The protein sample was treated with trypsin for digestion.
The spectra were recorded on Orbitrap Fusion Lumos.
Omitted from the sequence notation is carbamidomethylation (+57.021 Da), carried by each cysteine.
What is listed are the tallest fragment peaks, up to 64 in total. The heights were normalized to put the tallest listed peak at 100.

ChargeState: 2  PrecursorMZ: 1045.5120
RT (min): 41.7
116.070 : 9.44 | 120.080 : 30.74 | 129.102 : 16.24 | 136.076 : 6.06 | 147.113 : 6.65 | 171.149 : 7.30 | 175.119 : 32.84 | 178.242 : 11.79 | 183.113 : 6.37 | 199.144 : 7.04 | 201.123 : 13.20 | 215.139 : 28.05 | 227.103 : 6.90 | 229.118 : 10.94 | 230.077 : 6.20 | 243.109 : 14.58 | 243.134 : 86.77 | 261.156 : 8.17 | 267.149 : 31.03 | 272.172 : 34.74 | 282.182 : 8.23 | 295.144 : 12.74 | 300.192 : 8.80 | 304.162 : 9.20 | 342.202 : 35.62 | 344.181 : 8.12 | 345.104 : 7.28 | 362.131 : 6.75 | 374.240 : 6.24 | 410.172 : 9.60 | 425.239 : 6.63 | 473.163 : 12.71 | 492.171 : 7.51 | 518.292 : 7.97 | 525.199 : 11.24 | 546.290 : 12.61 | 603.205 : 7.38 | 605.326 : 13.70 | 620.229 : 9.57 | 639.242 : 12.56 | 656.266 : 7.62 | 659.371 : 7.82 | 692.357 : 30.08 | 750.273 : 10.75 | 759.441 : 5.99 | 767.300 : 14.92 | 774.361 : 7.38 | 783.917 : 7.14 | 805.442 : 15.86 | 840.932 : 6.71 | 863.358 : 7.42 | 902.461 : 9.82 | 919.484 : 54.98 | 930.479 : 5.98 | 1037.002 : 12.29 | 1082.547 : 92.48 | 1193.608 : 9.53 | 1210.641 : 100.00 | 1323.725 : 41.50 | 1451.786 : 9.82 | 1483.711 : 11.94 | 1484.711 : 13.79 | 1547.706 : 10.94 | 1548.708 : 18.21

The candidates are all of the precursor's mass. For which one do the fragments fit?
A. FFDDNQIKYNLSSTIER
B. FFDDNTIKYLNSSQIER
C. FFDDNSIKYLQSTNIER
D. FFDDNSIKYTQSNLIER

A

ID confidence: 99%
Matched peaks: 120.08 is Imm-F, 136.08 is Imm-Y, 175.12 is y1, 183.11 is internal-LS-18, 201.12 is internal-LS, 215.14 is internal-TI, 230.08 is internal-DN, 243.11 is internal-NQ, 243.13 is internal-IE, 267.15 is a2, 295.14 is b2, 304.16 is y2, 344.18 is internal-TIE, 345.10 is internal-DDN, 410.17 is b3, 473.16 is internal-DDNQ, 492.17 is internal-FDDN, 518.29 is y4, 525.20 is b4, 605.33 is y5, 639.24 is b5, 692.36 is y6, 750.27 is b6-17, 767.30 is b6, 805.44 is y7, 840.93 is y14^2, 863.36 is b7-17, 902.46 is y8-17, 919.48 is y8, 1037.00 is prec-17^2, 1082.55 is y9, 1193.61 is y10-17, 1210.64 is y10, 1323.73 is y11, 1451.79 is y12